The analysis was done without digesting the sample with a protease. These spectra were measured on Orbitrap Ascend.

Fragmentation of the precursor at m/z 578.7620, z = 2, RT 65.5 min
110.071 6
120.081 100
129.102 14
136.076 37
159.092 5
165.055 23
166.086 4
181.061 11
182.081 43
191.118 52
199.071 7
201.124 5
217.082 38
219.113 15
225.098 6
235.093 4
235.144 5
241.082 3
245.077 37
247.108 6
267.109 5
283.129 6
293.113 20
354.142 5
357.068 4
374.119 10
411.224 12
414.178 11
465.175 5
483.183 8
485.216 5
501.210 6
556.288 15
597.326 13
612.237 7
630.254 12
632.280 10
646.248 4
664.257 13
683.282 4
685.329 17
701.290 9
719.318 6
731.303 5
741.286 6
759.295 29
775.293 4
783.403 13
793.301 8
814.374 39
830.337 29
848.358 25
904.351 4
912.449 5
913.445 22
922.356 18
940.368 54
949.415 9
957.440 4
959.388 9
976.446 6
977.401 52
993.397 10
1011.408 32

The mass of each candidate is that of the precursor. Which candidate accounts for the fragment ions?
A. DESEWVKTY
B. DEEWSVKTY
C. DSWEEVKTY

Choose B, DEEWSVKTY. Matched b and y ion counts: 5 for A, 8 for B and 3 for C.

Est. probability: 99%
Fragment matches: 136.076 [immonium Y], 159.092 [immonium W], 182.081 [y1], 217.082 [a2], 245.077 [b2], 283.129 [y2], 374.119 [b3], 411.224 [y3], 597.326 [y5], 783.403 [y6], 912.449 [y7], 957.440 [b8-H2O]
Apparently also in the isolation window: FAFEHSEEY (2+, m/z 579.74): 219.113 [b2], 632.280 [b5], 664.257 [y5], 719.318 [b6], 793.301 [y6], 848.358 [b7], 940.368 [y7], 977.401 [b8], 1011.408 [y8]